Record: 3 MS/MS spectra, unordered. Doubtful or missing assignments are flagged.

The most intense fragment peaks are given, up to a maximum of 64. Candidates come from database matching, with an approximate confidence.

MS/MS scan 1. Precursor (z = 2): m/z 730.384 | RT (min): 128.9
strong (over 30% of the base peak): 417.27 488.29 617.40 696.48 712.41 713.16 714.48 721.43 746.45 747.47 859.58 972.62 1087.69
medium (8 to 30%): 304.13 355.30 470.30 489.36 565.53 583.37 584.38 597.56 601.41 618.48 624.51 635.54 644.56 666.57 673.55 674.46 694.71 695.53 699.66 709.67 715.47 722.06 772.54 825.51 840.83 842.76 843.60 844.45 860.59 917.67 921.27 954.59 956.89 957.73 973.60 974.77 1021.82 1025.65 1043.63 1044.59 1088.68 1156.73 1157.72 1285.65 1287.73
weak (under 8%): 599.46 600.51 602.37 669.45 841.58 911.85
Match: ATSLDLLEEAIER
How sure: very strong, 99%
Calculated mass: 1458.7566 Da
Share of listed intensity explained: 73%
Organism: Bacillus subtilis
Precursor neutral mass: 1458.753 Da
Explained peaks:
  304.13 y2
  355.30 b4-H2O
  417.27 y3
  470.30 b5-H2O
  488.29 b5 or y4
  583.37 b6-H2O
  584.38 b6-H2O 13C
  599.46 y5-H2O
  600.51 y5-NH3
  601.41 b6
  602.37 b6 13C
  617.40 y5
  618.48 y5 13C
  644.56 y11++
  696.48 b7-H2O
  714.48 b7
  715.47 b7 13C
  721.43 prec-H2O++
  746.45 y6
  747.47 y6 13C
  825.51 b8-H2O
  841.58 y7-H2O
  843.60 b8
  844.45 b8 13C
  859.58 y7
  860.59 y7 13C
  954.59 b9-H2O or y8-H2O
  972.62 y8
  973.60 y8 13C
  1025.65 b10-H2O
  1043.63 b10
  1044.59 b10 13C
  1087.69 y9
  1088.68 y9 13C
  1156.73 b11
  1157.72 b11 13C
  1285.65 b12
  1287.73 y11

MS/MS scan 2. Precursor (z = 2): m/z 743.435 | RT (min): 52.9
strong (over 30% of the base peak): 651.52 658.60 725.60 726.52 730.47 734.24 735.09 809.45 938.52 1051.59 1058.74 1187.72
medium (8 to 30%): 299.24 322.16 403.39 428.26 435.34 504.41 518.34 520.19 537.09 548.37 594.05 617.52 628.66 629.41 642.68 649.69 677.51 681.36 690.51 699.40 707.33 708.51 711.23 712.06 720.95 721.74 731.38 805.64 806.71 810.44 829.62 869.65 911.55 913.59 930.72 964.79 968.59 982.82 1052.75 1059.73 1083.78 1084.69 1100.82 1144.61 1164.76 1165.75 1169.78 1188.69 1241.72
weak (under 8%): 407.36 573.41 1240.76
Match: [Carbamidomethyl]-LKEQTVIINGVSK
How sure: moderate, 80%
Not ruled out: another sequence or form [very weak, 20%]
Precursor neutral mass: 1484.855 Da
Explained peaks:
  299.24 b2
  428.26 b3
  504.41 y5
  617.52 y6
  629.41 a5
  658.60 y12++
  730.47 y7
  731.38 y7 13C
  734.24 prec-H2O++
  829.62 y8
  869.65 b7
  930.72 y9
  964.79 b8-H2O
  982.82 b8
  1058.74 y10
  1059.73 y10 13C
  1169.78 y11-H2O
  1187.72 y11
  1188.69 y11 13C

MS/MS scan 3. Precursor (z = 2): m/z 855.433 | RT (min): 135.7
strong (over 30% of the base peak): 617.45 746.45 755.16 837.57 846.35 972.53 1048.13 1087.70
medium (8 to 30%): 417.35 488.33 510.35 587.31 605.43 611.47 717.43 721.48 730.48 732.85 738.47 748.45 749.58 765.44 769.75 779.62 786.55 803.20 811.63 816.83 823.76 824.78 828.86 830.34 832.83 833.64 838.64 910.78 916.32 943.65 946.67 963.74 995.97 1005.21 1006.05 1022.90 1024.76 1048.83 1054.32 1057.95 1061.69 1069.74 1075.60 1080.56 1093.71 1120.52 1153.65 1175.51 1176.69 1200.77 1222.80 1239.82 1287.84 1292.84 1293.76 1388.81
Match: SYATSLDLLEEAIER
How sure: very strong, 99%
Calculated mass: 1708.8519 Da
Share of listed intensity explained: 37%
Organism: Bacillus subtilis
Precursor neutral mass: 1708.851 Da
Explained peaks:
  417.35 y3
  488.33 y4
  510.35 b5
  605.43 b6-H2O
  617.45 y5
  730.48 y13++
  738.47 b7
  746.45 y6
  846.35 prec-H2O++
  946.67 b9-H2O
  972.53 y8
  1075.60 b10-H2O
  1087.70 y9
  1093.71 b10
  1200.77 y10
  1222.80 b11
  1287.84 y11
  1293.76 b12
  1388.81 y12 or b13-H2O

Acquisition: Source species: Bacillus subtilis subsp. subtilis str. 168. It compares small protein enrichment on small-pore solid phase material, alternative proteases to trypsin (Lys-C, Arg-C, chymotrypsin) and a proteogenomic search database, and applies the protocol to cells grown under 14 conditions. Conditions of this sample: strain: 168 trp+; material: cells; extract: trypsin digest; method: LTQ Orbitrap Elite, CID. Proteolysis: trypsin. Fragmentation mode: CID. Expect fragment mass errors of up to 0.5 m/z.